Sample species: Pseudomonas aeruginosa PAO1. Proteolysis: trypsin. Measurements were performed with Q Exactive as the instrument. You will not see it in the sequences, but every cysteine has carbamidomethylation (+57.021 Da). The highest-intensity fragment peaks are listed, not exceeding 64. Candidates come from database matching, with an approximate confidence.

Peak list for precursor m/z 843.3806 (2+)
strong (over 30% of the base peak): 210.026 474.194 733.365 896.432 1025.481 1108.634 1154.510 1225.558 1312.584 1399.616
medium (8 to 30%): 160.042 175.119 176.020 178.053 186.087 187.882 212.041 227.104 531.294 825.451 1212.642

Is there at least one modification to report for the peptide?
The answer is no.

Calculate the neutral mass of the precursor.
1684.747 Da, the result of (m/z minus 1.00728) times 2.

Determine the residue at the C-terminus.
Arginine (R).

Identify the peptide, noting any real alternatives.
{"NATSSAEEYAMVQER": 0.90}

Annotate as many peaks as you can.
y1 = 175.119; b2 = 186.087; y4 = 531.294; y6 = 733.365; y7 = 896.432; y8 = 1025.481; y9 = 1154.510; y10 = 1225.558; y11 = 1312.584; y12 = 1399.616